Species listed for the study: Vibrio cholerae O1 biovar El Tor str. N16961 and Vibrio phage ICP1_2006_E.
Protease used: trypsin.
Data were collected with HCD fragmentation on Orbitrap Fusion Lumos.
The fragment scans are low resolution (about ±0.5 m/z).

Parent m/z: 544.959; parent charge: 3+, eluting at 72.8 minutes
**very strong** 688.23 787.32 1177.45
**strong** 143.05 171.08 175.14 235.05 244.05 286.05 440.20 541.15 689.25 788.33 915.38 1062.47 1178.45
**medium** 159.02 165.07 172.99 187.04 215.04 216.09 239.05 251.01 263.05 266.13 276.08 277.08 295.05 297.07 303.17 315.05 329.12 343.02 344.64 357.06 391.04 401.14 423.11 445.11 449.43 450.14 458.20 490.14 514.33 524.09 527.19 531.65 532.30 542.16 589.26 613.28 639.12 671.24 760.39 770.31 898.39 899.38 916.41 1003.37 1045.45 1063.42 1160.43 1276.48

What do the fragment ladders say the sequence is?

Taking the precursor at m/z 544.959 with its charge of 3+, we get a neutral mass of 1631.855 Da.

Reading the y ions from the C-terminus, with water plus a proton (19.018) as the start:
y? 175.14: +156.12 = a gap that could be R, or G + V
y? 303.17: +128.03 = K/Q
y? 440.20: +137.03 = H
y? 541.15: +100.95 = T
y? 688.23: +147.08 = F
y? 787.32: +99.09 = V
y? 915.38: +128.06 = K/Q
y? 1062.47: +147.09 = F
y? 1177.45: +114.98 = D
y? 1276.48: +99.03 = V
From the final y ion to the full peptide (MH+): 356.38 = a gap of unknown composition

b series (read from the N-terminus; start 1.007, a proton):
b2 171.08: +170.07 = a gap that could be A + V, or G + L/I
b3 286.05: +114.97 = D
b4 357.06: +71.01 = A

The steps fix [170.07 Da]DAVDF(K/Q)VFTH(K/Q)[156.12 Da], where a mass stands for residues that they leave open.

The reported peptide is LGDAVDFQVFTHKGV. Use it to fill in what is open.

LG weighs 170.106, for the gap of 170.07.
GV weighs 156.090, for the gap of 156.12.
Its calculated mass is 1631.831 Da, and the precursor gives 1631.855.

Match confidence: very likely, 90%
Annotation:
mz,ion
143.05,a2
171.08,b2
175.14,y2
286.05,b3
303.17,y3
329.12,a4
344.64,y6²⁺
357.06,b4
423.11,y4-NH3
440.20,y4
458.20,y8²⁺
524.09,y5-NH3
531.65,y9²⁺
541.15,y5
542.16,y5 13C
589.26,y10²⁺
639.12,y11²⁺
671.24,y6-NH3
688.23,y6
689.25,y6 13C
760.39,y14²⁺
770.31,y7-NH3
787.32,y7
788.33,y7 13C
898.39,y8-NH3
899.38,y8-NH3 13C
915.38,y8
916.41,y8 13C
1045.45,y9-NH3
1062.47,y9
1063.42,y9 13C
1160.43,y10-NH3
1177.45,y10
1178.45,y10 13C
1276.48,y11